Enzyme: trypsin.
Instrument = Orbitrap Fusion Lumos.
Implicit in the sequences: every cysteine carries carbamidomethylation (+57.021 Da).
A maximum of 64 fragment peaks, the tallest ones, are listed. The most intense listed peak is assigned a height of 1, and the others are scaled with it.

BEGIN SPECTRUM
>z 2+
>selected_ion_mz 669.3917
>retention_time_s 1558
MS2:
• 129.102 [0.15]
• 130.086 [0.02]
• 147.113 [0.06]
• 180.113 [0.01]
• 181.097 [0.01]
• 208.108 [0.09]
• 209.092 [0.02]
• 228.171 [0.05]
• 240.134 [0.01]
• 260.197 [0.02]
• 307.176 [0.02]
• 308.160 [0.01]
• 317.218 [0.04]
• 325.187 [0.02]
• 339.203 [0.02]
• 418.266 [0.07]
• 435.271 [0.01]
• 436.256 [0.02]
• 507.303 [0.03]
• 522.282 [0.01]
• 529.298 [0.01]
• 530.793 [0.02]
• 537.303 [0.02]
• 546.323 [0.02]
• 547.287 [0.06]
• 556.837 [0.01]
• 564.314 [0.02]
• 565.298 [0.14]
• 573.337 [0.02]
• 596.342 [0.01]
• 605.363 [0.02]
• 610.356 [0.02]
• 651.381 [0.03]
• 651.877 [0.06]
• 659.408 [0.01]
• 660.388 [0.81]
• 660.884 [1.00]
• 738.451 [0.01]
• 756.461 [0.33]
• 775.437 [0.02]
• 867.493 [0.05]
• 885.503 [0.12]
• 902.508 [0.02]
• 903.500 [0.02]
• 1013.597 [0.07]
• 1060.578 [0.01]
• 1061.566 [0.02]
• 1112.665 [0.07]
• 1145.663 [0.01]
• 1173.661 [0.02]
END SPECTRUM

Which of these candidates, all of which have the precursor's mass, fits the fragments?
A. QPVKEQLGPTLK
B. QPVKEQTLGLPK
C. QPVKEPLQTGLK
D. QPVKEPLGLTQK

Which one? C, QPVKEPLQTGLK.

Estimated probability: 99%
Fragment annotation:
y1	147.113
y2	260.197
y3	317.218
y4	418.266
y5	546.323
y6	659.408
y7	756.461
y8	885.503
y9	1013.597
y9^2	507.303
y10	1112.665
y10^2	556.837
y11^2	605.363
b3	325.187
b11^2	596.342
y1-18	129.102
y1-17	130.086
y5-17	529.298
y7-18	738.451
y8-18	867.493
b2-18	208.108
b2-17	209.092
b3-18	307.176
b3-17	308.160
b4-18	435.271
b4-17	436.256
b5-18	564.314
b5-17	565.298
b7-17	775.437
b8-18	902.508
b8-17	903.500
b10-18	1060.578
b10-17	1061.566
b10-18^2	530.793
b11-18	1173.661
precursor-18^2	660.388
precursor-17^2	660.884
int(VK)	228.171
int(PLQ)	339.203
int(PLQTGL)	610.356